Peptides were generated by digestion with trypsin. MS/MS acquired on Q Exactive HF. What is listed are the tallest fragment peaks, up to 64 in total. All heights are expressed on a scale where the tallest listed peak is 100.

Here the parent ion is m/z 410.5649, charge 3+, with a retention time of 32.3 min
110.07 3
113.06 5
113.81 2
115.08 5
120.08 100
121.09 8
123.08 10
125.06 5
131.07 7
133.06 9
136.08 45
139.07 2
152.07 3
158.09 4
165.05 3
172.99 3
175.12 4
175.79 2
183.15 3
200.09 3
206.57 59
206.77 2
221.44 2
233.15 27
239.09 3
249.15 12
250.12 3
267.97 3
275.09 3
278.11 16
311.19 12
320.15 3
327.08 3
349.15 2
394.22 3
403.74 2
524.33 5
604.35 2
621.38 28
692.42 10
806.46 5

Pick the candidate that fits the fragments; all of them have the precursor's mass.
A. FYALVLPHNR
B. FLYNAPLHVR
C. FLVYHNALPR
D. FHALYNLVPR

Pick B, FLYNAPLHVR. Totals of matched b and y ions: 1 for A, 7 for B, 1 for C and 1 for D.

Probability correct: 0.99
Fragment matches: {"175.12": "y(1)", "524.33": "y(4)", "621.38": "y(5)", "311.19": "y(5)²⁺", "692.42": "y(6)", "806.46": "y(7)", "403.74": "y(7)²⁺", "158.09": "y(1)-NH3", "394.22": "y(3)-NH3", "604.35": "y(5)-NH3", "250.12": "YN-CO internal", "278.11": "YN internal", "349.15": "YNA internal", "110.07": "immonium H", "120.08": "immonium F", "136.08": "immonium Y"}